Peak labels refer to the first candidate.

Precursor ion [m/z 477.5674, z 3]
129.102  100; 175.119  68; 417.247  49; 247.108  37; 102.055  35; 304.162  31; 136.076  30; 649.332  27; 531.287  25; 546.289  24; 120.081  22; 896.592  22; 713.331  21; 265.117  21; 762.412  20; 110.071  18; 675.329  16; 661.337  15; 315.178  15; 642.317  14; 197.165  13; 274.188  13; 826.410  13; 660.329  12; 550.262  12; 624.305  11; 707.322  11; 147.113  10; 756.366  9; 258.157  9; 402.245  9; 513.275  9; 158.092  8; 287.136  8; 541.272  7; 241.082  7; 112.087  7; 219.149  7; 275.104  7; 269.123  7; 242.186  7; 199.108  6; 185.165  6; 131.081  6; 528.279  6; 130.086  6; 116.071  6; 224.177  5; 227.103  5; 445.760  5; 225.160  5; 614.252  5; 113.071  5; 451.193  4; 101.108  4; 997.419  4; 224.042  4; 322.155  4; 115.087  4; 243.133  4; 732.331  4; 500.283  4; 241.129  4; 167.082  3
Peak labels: nothing assigned
Match: unidentified

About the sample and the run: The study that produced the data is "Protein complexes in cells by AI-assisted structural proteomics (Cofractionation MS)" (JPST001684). In terms of species, the sample is from Bacillus subtilis subsp. subtilis str. 168. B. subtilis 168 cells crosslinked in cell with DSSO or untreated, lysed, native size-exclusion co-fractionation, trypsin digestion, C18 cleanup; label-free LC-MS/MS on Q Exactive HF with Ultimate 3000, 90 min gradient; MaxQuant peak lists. Sample details: strain: 168. Cleavage enzyme: trypsin.